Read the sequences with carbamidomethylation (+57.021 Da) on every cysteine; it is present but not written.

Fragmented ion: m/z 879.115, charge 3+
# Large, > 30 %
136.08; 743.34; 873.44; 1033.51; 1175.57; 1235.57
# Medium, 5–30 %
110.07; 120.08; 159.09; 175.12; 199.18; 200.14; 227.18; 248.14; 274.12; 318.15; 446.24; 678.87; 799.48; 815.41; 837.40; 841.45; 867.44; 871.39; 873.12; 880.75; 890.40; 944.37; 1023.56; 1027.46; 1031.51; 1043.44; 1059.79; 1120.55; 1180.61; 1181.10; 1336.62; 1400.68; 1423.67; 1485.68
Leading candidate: QFGQLDQHPIDGYLSHTELAPLR
How sure: very likely, 90%
Molecular formula: C118H179N33O36
Theoretical neutral mass: 2634.3190 Da
Intensity explained: 42%
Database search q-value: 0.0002
Protein match: SPARC (Sparc, P07214)
Observed mass: 2634.323 Da
Specificity: one end was not made by the enzyme
Order not fixed by the main ion series: Q1-F2, G3-L5, D6-H8, P9-D11, Y13-L14, S15-H16, T17-L22
Peaks accounted for: Imm-H = 110.07 | Imm-F = 120.08 | Imm-Y = 136.08 | y1 = 175.12 | a2 = 248.14 | internal FGQL = 446.24 | y12++ = 678.87 | y7 = 799.48 | y15++ = 841.45 | p-H2O+++ = 873.12 | p-NH3+++ = 873.44 | y9 = 1023.56 | y18++ = 1031.51 | y21++ = 1180.61 | b12 = 1336.62

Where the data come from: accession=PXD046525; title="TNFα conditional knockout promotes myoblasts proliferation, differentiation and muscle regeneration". The material is from Mus musculus. The sample: material: primary myoblasts; genotype: floxed control (Tnf flox); time: 2 days differentiation; extract: cytoplasmic protein fraction. Cleavage enzyme: trypsin. The instrument in this experiment was Orbitrap Exploris 480; ions were fragmented by HCD.